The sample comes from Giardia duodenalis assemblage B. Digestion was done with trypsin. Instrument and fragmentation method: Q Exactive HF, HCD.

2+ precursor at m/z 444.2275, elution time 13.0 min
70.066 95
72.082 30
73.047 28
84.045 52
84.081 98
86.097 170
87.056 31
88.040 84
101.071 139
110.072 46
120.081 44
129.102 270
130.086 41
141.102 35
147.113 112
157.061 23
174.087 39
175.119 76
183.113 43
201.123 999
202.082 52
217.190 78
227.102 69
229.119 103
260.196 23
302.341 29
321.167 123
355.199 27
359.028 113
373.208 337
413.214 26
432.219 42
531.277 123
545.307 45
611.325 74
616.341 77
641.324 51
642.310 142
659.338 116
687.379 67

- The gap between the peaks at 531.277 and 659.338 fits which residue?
  Gap: 128.061 | Match: glutamine (Q) | Residue mass: 128.059

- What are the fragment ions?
  201.123 a2; 373.208 y3; 129.102 y1-H2O; 86.097 imm(L/I); 642.310 y6-NH3; 101.071 imm(Q); 531.277 y5; 321.167 y6-H2O^2; 659.338 y6; 147.113 y1; 229.119 b2; 84.081 imm(K-NH3); 70.066 imm(P); 88.040 a1; 227.102 internal-PE; 84.045 imm(E-H2O); 641.324 y6-H2O; 130.086 y1-NH3; 355.199 y3-H2O

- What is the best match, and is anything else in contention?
  DIQSAPEK
Certainty: 0.99
Looks chimeric with: NSAALQER, 2+, precursor 444.73. Ions: 175.119 y1; 202.082 b2; 432.219 y3; 545.307 y4; 616.341 y5; 687.379 y6